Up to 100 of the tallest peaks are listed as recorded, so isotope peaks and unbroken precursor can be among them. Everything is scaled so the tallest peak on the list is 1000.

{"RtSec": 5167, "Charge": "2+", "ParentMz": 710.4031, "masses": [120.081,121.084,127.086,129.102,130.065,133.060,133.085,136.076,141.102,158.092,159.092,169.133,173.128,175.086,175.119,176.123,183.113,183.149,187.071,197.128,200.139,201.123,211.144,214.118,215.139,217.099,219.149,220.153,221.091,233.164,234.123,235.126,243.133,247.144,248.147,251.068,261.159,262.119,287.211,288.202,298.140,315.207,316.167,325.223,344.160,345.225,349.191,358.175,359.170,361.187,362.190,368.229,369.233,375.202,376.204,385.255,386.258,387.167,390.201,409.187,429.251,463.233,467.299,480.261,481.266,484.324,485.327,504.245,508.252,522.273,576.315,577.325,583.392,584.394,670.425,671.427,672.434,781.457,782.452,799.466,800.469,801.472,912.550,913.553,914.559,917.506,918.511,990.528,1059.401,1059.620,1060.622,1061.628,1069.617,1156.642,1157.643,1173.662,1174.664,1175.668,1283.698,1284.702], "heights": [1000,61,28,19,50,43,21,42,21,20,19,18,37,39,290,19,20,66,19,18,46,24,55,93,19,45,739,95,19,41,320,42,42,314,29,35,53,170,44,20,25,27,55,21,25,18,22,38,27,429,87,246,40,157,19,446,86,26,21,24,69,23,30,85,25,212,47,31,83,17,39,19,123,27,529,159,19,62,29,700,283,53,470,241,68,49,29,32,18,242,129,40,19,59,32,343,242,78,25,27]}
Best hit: FVNFLESVVPIR
Conf.: 0.99
Alternatives: none in contention
Modifications: none
Chemical formula: C68H106N16O17
Mass error: -0.4 ppm
Share of listed intensity explained: 88%
Backbone bonds with an ion: 10 of 11
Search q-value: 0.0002
Taxon: Salpingoeca rosetta
Neutral mass: 1418.792 Da
Interpreted peaks: [(175.119, "y1 +R"), (288.202, "y2 +I"), (385.255, "y3 +P"), (484.324, "y4 +V"), (583.392, "y5 +V"), (670.425, "y6 +S"), (799.466, "y7 +E"), (912.550, "y8 +L"), (1059.620, "y9 +F"), (1173.662, "y10 +N"), (247.144, "b2 +FV"), (361.187, "b3 +N"), (508.252, "b4 +F"), (158.092, "y1-NH3"), (368.229, "y3-NH3"), (467.299, "y4-NH3"), (781.457, "y7-H2O"), (1156.642, "y10-NH3"), (344.160, "b3-NH3"), (219.149, "a2"), (480.261, "a4"), (169.133, "internal VP-CO"), (183.149, "internal PI-CO"), (197.128, "internal VP"), (211.144, "internal PI"), (214.118, "internal VN"), (215.139, "internal LE-CO"), (233.164, "internal FL-CO"), (234.123, "internal NF-CO"), (243.133, "internal LE"), (261.159, "internal FL"), (262.119, "internal NF"), (375.202, "internal NFL"), (390.201, "internal FLE"), (504.245, "internal NFLE"), (120.081, "Imm-F"), (121.084, "Imm-F+i"), (176.123, "y1+i"), (220.153, "a2+i"), (235.126, "internal NF-CO+i"), (248.147, "b2+i"), (362.190, "b3+i"), (369.233, "y3-NH3+i"), (376.204, "internal NFL+i"), (386.258, "y3+i"), (481.266, "a4+i"), (485.327, "y4+i"), (584.394, "y5+i"), (671.427, "y6+i"), (672.434, "y6+2i"), (800.469, "y7+i"), (801.472, "y7+2i"), (913.553, "y8+i"), (914.559, "y8+2i"), (1060.622, "y9+i"), (1061.628, "y9+2i"), (1157.643, "y10-NH3+i"), (1174.664, "y10+i"), (1175.668, "y10+2i")]

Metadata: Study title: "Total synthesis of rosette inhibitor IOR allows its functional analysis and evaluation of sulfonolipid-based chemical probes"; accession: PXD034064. The peptides result from digestion with trypsin.